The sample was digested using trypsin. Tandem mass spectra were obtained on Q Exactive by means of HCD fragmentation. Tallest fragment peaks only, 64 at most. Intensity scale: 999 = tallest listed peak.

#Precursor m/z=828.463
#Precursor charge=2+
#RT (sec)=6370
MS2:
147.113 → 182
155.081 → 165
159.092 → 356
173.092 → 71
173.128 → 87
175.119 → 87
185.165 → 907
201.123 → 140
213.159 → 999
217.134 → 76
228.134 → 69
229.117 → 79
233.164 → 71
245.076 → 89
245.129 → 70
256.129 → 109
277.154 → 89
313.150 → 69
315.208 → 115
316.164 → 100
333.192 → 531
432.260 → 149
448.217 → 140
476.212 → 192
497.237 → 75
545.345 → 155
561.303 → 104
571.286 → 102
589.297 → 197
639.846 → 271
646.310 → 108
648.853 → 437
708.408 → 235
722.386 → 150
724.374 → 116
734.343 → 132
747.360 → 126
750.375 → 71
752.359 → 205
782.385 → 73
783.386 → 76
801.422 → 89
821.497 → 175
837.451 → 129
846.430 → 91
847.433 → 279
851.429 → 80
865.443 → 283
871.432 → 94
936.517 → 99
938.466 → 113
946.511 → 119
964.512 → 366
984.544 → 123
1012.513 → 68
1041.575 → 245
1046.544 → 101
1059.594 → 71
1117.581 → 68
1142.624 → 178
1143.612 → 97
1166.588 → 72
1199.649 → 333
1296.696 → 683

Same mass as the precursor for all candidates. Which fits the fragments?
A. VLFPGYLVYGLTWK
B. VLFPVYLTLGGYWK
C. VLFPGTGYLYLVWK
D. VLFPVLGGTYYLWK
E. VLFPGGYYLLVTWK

Answer: C (VLFPGTGYLYLVWK). Matched b and y ions per candidate: 8 for A, 7 for B, 13 for C, 7 for D and 8 for E.

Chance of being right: 99%
Annotation:
y(1): 147.113
int. PG: 155.081
Imm-W: 159.092
a(2): 185.165
b(2): 213.159
int. FP-CO: 217.134
int. FP: 245.129
int. PGT: 256.129
int. YL: 277.154
int. PGTG: 313.150
y(2)-NH3: 316.164
y(2): 333.192
y(3): 432.260
int. PGTGY: 476.212
int. GYLY: 497.237
y(4): 545.345
int. PGTGYL: 589.297
y(11)-H2O++: 639.846
y(11)++: 648.853
y(5): 708.408
y(12)++: 722.386
y(6): 821.497
y(8): 1041.575
y(9): 1142.624
y(10): 1199.649
y(11): 1296.696